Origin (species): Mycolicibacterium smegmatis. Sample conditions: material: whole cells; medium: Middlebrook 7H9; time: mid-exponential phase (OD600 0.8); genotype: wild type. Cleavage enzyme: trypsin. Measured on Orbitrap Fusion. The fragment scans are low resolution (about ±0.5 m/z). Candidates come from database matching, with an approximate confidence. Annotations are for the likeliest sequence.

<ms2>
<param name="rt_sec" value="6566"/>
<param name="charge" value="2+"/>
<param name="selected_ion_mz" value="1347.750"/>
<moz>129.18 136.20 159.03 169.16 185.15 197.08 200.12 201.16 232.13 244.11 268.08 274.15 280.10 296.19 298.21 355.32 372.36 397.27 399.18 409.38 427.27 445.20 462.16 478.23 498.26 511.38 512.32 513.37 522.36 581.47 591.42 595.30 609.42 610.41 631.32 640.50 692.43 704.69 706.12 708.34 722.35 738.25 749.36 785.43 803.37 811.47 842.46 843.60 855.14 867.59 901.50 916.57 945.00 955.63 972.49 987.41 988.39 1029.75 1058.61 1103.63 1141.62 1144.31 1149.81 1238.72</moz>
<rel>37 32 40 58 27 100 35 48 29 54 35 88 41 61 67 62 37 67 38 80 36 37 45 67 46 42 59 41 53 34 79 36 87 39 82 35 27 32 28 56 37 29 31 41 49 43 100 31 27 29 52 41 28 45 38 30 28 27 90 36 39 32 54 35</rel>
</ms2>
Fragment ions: 274.15 = y2 | 631.32 = y5 | 803.37 = y7 | 916.57 = y8 | 1058.61 = y10 | 738.25 = y14²⁺ | 201.16 = b2 | 298.21 = b3 | 397.27 = b4 | 609.42 = b6 | 591.42 = b6-H2O | 987.41 = y9 or y19²⁺ | 1149.81 = b11 or y22²⁺ | 610.41 = b6 isotope
Best match: SLPVVLIADKLAESTVAALGDEVEVR, high
Matched intensity: 28%; Backbone bonds with an ion: 10 of 25; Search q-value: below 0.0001; Protein match: D-3-phosphoglycerate dehydrogenase (serA, I7FJ29); Location: 2-27; Neutral mass: 2693.485 Da; Stretches of unproven order: S1-L2, V5-L6, I7-A12, E13-V16, G20-D21, E22-E24, V25-R26